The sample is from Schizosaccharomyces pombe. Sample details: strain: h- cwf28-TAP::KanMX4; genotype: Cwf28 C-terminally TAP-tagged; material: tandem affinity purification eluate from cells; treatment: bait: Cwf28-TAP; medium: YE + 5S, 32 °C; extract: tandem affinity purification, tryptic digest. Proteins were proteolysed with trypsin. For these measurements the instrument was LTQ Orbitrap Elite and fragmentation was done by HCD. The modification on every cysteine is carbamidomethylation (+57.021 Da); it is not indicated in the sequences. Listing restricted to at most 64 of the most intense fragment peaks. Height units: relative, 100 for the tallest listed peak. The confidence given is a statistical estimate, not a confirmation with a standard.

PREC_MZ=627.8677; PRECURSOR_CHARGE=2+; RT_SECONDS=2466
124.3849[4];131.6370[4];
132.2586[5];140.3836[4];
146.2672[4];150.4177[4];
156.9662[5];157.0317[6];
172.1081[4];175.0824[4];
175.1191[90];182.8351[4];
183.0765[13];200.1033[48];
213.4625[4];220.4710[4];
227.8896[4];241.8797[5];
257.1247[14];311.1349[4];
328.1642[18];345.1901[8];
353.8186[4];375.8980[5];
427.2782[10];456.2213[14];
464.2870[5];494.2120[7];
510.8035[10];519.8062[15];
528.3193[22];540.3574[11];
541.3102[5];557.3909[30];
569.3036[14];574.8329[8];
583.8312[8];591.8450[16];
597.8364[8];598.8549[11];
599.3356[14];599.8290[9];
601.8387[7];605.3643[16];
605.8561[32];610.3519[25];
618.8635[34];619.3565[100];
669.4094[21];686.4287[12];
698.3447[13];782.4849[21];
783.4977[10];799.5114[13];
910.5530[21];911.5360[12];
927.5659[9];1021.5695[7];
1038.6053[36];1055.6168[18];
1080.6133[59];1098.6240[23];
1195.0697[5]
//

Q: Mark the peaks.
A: 175.1191: y1; 557.3909: y4; 686.4287: y5; 799.5114: y6; 927.5659: y7; 464.2870: y7²⁺; 1055.6168: y8; 528.3193: y8²⁺; 200.1033: b2; 328.1642: b3; 456.2213: b4; 569.3036: b5; 698.3447: b6; 1080.6133: b9; 427.2782: y3-NH3; 540.3574: y4-NH3; 669.4094: y5-NH3; 782.4849: y6-NH3; 910.5530: y7-NH3; 1038.6053: y8-NH3; 519.8062: y8-NH3²⁺; 583.8312: y9-NH3²⁺; 183.0765: b2-NH3; 311.1349: b3-NH3; 172.1081: a2; 541.3102: a5; 618.8635: p-H2O²⁺; 619.3565: p-NH3²⁺; 257.1247: int. QQ

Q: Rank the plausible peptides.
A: AQQQLEILRR [0.99]

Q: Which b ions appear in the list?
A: b2, b3, b4, b5, b6 and b9.